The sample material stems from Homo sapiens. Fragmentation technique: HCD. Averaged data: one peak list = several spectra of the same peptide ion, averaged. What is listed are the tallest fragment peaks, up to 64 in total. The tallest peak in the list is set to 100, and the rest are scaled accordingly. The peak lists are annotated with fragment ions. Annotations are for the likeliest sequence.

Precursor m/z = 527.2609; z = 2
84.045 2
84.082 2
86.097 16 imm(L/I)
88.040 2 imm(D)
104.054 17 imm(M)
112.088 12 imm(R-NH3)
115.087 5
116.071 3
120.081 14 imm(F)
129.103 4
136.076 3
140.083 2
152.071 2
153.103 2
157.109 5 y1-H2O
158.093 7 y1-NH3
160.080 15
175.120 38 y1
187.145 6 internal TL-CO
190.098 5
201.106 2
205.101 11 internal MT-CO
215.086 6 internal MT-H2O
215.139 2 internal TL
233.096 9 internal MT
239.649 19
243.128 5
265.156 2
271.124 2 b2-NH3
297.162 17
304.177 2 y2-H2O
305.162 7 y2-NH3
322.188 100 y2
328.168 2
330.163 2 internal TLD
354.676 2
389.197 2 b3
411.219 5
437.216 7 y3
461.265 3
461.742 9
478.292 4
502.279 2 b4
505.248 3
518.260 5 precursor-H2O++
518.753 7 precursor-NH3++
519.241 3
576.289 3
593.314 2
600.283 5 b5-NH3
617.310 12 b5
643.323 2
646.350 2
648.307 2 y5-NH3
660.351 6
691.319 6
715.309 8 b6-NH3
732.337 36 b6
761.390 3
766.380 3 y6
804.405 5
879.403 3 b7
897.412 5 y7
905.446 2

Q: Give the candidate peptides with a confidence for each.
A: {"RMTLDDFR": 0.99}